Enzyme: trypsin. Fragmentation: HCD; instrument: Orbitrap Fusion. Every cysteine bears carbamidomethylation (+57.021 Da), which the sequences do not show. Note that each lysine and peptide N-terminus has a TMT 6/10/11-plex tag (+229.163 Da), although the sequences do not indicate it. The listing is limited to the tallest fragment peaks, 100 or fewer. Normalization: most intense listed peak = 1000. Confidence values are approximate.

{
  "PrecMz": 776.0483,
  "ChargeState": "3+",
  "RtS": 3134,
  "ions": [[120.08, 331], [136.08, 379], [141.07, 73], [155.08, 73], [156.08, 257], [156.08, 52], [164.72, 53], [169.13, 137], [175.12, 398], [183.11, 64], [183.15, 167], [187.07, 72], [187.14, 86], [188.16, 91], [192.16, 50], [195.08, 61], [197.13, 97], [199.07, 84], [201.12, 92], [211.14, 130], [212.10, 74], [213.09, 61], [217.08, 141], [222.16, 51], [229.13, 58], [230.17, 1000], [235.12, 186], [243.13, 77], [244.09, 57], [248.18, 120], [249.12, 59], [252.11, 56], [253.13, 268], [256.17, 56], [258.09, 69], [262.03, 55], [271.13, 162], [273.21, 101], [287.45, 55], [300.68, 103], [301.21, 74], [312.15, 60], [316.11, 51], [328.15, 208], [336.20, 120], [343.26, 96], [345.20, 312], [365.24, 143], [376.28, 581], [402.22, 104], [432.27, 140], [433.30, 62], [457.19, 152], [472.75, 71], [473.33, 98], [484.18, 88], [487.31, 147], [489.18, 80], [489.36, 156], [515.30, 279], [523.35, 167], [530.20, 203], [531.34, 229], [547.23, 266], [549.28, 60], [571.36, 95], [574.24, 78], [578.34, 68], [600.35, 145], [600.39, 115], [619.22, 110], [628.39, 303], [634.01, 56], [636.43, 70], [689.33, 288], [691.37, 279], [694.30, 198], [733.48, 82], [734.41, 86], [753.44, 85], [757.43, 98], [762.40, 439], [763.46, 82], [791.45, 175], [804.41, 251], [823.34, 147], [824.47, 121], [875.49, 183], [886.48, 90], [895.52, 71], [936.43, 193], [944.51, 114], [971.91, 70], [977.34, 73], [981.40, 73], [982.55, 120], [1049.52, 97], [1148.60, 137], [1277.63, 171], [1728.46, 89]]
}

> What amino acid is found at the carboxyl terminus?
That is arginine (R).

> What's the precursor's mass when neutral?
Applying (m/z − 1.00728) × 3 yields 2325.123 Da.

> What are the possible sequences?
TTVCALSEADLIEFPCDR
Posterior probability: 99%

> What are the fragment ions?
{"175.12": "y1", "547.23": "y4", "694.30": "y5", "823.34": "y6", "936.43": "y7", "1049.52": "y8", "432.27": "b2", "531.34": "b3", "691.37": "b4", "762.40": "b5", "875.49": "b6", "1277.63": "b10", "217.08": "y3-NH3++", "530.20": "y4-NH3", "944.51": "b7-H2O", "734.41": "a5", "316.11": "int. EAD", "120.08": "immonium F", "230.17": "tag ion"}